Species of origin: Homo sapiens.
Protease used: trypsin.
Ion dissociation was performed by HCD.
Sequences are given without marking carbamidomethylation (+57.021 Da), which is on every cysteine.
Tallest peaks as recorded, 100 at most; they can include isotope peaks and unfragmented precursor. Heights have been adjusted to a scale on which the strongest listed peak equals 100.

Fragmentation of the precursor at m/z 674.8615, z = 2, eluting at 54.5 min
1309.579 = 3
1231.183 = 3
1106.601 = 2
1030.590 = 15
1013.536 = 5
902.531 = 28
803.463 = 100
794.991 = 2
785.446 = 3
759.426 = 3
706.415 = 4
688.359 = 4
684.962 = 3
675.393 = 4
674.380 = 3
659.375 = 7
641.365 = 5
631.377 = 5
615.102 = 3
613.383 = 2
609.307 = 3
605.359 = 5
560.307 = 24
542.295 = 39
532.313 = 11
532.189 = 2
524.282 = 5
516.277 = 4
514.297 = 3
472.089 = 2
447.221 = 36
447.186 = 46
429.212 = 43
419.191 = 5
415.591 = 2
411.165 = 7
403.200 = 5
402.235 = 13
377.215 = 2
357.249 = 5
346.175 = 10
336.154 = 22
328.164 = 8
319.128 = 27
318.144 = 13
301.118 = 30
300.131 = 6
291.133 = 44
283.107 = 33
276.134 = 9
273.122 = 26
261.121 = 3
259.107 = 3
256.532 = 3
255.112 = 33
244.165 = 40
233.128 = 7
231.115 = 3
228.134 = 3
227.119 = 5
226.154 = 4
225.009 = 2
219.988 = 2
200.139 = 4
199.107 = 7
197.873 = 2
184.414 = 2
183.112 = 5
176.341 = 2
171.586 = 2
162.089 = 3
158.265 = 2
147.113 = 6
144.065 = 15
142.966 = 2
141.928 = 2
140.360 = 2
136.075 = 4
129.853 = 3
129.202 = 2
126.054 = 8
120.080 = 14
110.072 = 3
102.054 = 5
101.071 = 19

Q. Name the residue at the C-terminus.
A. K, that is, lysine.

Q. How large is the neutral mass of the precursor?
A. With 1.00728 as the proton mass, (m/z − 1.00728) × 2 = 1347.708 Da.

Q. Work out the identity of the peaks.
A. y_1 +K (147.113); y_2 +P (244.165); y_3 +I (357.249); y_5 +FT (605.359); y_6 +T (706.415); y_7 +P (803.463); y_7++ (402.235); y_8 +V (902.531); y_9 +Q (1030.590); b_2 +(ac)-EF (319.128); b_3 +Q (447.186); y_2-H2O (226.154); y_7-H2O (785.446); b_2-H2O (301.118); a_1 (144.065); a_2 (291.133); a_3 (419.191); internal PT (199.107); internal QV-CO (200.139); internal QV (228.134); internal FQ (276.134); internal PTF-H2O (328.164); internal PTF (346.175); internal PTFT (447.221); internal PTFTI (560.307); imm(Q) (101.071); imm(E) (102.054); imm(F) (120.080)

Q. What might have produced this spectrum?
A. (ac)-EFQVPTFTIPK, probability 99%

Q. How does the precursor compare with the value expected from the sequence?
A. The error is +0.7 ppm relative to the theoretical m/z of 674.8610.

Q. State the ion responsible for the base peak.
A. At m/z 803.463: y_7, corresponding to the last 7 residues (PTFTIPK), charge 1+.